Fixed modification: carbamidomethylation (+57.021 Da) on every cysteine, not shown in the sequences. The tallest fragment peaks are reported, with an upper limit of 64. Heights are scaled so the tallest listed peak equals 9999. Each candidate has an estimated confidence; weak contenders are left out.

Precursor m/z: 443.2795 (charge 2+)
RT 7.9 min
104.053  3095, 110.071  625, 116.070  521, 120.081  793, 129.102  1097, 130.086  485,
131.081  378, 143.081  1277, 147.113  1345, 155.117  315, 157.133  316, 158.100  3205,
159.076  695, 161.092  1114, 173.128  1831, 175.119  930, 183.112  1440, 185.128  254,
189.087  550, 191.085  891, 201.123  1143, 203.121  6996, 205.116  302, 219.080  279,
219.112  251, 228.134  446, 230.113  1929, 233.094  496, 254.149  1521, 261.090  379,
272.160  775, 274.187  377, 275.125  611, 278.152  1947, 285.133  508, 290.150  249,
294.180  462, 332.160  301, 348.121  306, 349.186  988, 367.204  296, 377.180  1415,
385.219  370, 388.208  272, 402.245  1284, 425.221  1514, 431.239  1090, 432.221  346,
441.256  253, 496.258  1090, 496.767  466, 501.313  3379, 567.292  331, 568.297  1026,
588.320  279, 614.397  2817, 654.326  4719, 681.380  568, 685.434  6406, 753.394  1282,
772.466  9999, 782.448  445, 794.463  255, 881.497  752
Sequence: ISALVQVR
Chance of being right: 0.99
Elemental formula: C39H72N12O11
Theoretical neutral mass: 884.5444 Da
Error: +0.1 ppm
Explained intensity: 39%
Bonds covered: 7 of 7
Precursor neutral mass: 884.544 Da
Residues whose order the peaks leave open: none
Explained peaks:
173.128 a2
175.119 y1
183.112 b2-H2O
201.123 b2
254.149 b3-H2O
272.160 b3
274.187 y2
385.219 y3-NH3
402.245 y3
501.313 y4
614.397 y5
685.434 y6
772.466 y7

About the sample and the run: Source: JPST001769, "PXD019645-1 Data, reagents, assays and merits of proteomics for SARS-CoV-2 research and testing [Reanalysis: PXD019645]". The protease here was trypsin. Acquisition instrument: Orbitrap Fusion Lumos.